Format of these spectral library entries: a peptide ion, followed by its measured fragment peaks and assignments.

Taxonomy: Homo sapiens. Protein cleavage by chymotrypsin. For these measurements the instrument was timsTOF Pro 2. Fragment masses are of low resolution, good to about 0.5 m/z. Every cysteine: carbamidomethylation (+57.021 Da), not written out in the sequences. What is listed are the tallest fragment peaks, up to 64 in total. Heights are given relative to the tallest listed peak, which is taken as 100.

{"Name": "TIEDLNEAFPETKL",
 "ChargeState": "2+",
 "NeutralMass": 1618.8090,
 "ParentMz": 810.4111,
 "peak_list": [[216.13, 7], [441.23, 5, "b4-H2O"], [446.27, 4], [454.22, 5], [456.27, 5], [459.24, 6, "b4"], [490.32, 10, "y4"], [528.30, 4], [554.31, 8, "b5-H2O"], [569.35, 5, "y5-H2O"], [571.31, 4], [572.32, 14, "b5"], [587.36, 100, "y5"], [588.36, 31, "y5 13C"], [602.85, 4], [603.33, 7], [604.34, 5], [635.83, 5], [645.35, 5], [651.86, 26], [652.36, 6], [656.33, 5], [670.33, 7], [688.81, 5], [692.87, 5], [693.88, 9], [694.37, 9, "y12-H2O^2"], [702.37, 10], [703.36, 13, "y12^2"], [703.39, 8], [703.87, 4], [711.33, 5], [712.33, 4], [727.38, 16], [734.42, 35, "y6"], [735.42, 6, "y6 13C"], [736.43, 6], [759.90, 8, "y13^2"], [773.80, 5], [796.39, 5], [797.38, 6, "b7-H2O"], [800.91, 9], [801.41, 10, "parent-H2O^2"], [801.91, 13], [802.90, 10], [805.46, 11, "y7"], [815.39, 14, "b7"], [863.47, 6], [870.39, 5], [886.42, 8, "b8"], [887.42, 7], [888.42, 5], [934.49, 9, "y8"], [935.49, 6, "y8 13C"], [998.18, 7], [1016.45, 12, "b9-NH3"], [1033.48, 11, "b9"], [1034.48, 12], [1035.46, 6], [1048.50, 5], [1048.52, 8, "y9"], [1049.52, 10], [1050.53, 8], [1146.48, 4]]}
Match confidence: 0.99

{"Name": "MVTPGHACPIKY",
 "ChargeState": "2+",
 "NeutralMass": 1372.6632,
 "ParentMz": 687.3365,
 "peak_list": [[203.16, 9, "a2"], [231.15, 30, "b2"], [292.18, 8, "y2-H2O"], [293.18, 14, "y2-NH3"], [310.21, 30, "y2"], [314.18, 9, "b3-H2O"], [320.12, 8], [333.20, 7], [353.71, 7], [389.22, 10], [423.29, 8, "y3"], [431.76, 10], [474.27, 9], [495.24, 9], [499.29, 13], [509.69, 8], [513.77, 8], [519.29, 19], [519.79, 11], [520.34, 20, "y4"], [521.79, 100, "y9^2"], [522.29, 39], [522.79, 15], [523.23, 10], [550.29, 9], [563.30, 8], [569.25, 9], [572.31, 60, "y10^2"], [572.81, 36], [579.29, 8], [586.82, 7], [594.43, 11], [596.82, 11], [596.85, 10], [597.32, 30], [597.82, 12], [606.33, 10], [608.75, 11], [618.86, 10], [622.34, 10], [622.84, 9], [623.32, 16, "b6"], [626.83, 10], [627.38, 11], [631.22, 10], [654.83, 12], [655.36, 15], [655.83, 7], [668.83, 10], [678.35, 31, "parent-H2O^2"], [678.44, 10], [678.85, 11], [679.35, 17], [733.36, 23], [854.37, 25, "b8"], [863.45, 11], [888.45, 8, "y7"], [889.47, 8], [1042.50, 59, "y9"], [1043.51, 36, "y9 13C"], [1044.52, 9], [1064.49, 28, "b10"], [1143.53, 8, "y10"], [1144.55, 8]]}
Match confidence: 0.99

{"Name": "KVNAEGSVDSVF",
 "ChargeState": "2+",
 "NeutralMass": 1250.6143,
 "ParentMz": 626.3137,
 "peak_list": [[203.10, 7], [284.16, 11], [334.70, 7], [384.23, 11], [393.74, 5], [447.22, 7], [450.75, 11, "b9^2"], [451.26, 11], [453.22, 5], [463.22, 7], [471.76, 7], [474.28, 6], [476.75, 7], [485.26, 23], [485.76, 22], [489.76, 27], [490.26, 6], [494.27, 26, "b10^2"], [495.27, 7], [507.26, 6], [521.79, 5], [534.80, 15], [542.32, 12, "b5"], [554.03, 7], [568.33, 5], [574.55, 7], [575.25, 5], [599.34, 9, "b6"], [601.02, 6], [607.03, 6], [617.11, 5], [617.83, 13], [621.69, 6], [642.36, 10], [668.31, 5], [668.35, 8, "b7-H2O"], [669.36, 7], [673.29, 9], [686.36, 28, "b7"], [687.37, 13, "b7 13C"], [716.38, 17], [717.39, 6], [736.69, 6], [767.42, 10, "b8-H2O"], [768.43, 6], [774.39, 7], [785.42, 46, "b8"], [786.43, 9, "b8 13C"], [882.44, 5, "b9-H2O"], [894.46, 5], [900.44, 43, "b9"], [901.45, 21, "b9 13C"], [952.44, 8], [959.48, 6, "a10"], [969.43, 6], [969.46, 100, "b10-H2O"], [970.47, 35, "b10-H2O 13C"], [971.47, 6], [987.47, 85, "b10"], [988.47, 38, "b10 13C"], [989.46, 15], [1068.52, 7, "b11-H2O"], [1086.53, 30, "b11"], [1087.53, 18, "b11 13C"]]}
Match confidence: 0.99